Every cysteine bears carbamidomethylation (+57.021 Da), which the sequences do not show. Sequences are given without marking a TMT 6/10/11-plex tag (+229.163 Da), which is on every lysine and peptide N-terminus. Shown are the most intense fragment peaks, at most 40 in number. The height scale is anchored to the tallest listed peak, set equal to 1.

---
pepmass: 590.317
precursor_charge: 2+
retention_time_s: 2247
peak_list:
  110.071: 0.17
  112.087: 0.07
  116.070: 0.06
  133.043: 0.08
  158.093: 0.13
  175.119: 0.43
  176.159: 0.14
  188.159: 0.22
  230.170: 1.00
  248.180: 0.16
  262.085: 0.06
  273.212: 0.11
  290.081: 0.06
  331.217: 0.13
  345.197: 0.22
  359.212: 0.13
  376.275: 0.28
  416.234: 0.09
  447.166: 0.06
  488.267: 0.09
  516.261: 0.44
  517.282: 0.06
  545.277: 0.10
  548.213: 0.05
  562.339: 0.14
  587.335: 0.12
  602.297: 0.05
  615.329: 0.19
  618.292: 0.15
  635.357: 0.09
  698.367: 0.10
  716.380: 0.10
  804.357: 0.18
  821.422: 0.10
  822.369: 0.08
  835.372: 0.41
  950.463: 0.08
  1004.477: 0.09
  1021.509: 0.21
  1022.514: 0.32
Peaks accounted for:
376.28,y1 +K
635.36,y4 +GSD
821.42,y6 +GE
359.21,b1 +E
416.23,b2 +G
545.28,b3 +E
602.30,b4 +G
804.36,b6 +SD
331.22,a1
517.28,a3
230.17,intact tag
Proposed sequence: EGEGSDK (98%)
Modifications: only the fixed ones
Formula: C43[13C]8H84N10[15N]2O19
Theoretical neutral mass: 1178.6185 Da
Explained intensity: 33%
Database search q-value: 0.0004
Organism: Homo sapiens
Neutral mass: 1178.619 Da
Apparently also in the isolation window: DGNVTCER [z=2] - y1 175.12, b3 516.26, b4 615.33, b5 716.38, y7 835.37

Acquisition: The sample comes from Homo sapiens. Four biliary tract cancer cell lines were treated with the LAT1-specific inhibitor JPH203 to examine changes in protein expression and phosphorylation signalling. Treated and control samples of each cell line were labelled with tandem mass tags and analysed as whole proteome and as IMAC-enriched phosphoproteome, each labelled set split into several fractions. Sample details: strain: KKU-213; material: biliary tract cancer cells; extract: whole proteome. Protein digestion was performed with trypsin. Measurements were performed with Q Exactive as the instrument.